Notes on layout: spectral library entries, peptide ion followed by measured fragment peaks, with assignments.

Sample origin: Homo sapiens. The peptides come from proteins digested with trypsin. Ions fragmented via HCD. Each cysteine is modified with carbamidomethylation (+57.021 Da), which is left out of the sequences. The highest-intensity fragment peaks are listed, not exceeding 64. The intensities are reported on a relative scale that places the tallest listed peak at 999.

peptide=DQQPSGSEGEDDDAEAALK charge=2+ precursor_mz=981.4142
101.071	359	imm. Q
102.055	39	imm. E
129.066	68	?
129.102	82	y1-H2O
130.086	61	y1-NH3
133.061	434	?
147.113	161	y1
157.097	68	int PS-CO
185.092	69	int PS
209.055	44	?
209.092	39	?
214.082	35	?
216.098	83	a2
224.103	49	int PSG-H2O
226.082	109	b2-H2O
227.066	208	b2-NH3
240.098	77	?
242.113	43	int PSG
244.093	999	b2
257.125	33	int QQ
260.197	147	y2
261.119	213	?
272.124	39	int AEA
295.104	98	?
311.135	43	?
329.146	55	int PSGS
331.234	140	y3
337.114	103	?
353.146	35	?
355.125	151	b3-NH3
372.152	271	b3
402.271	218	y4
422.167	57	?
440.177	96	?
458.188	121	int PSGSE
531.313	113	y5
546.168	31	?
602.351	179	y6
644.252	69	?
717.379	145	y7
759.282	51	?
786.840	38	y16-H2O^2
795.842	228	y16^2
832.406	144	y8
850.867	102	y17-H2O^2
856.304	33	?
874.311	97	?
947.432	158	y9
989.335	105	?
1042.360	43	?
1060.372	38	?
1076.474	57	y10
1133.497	298	y11
1171.405	34	?
1189.415	79	?
1244.530	36	y12-H2O
1260.449	46	?
1262.537	105	y12
1331.475	38	?
1349.568	52	y13
1406.594	90	y14
1493.621	89	y15
1573.673	34	?
1590.675	320	y16
P(correct): 0.99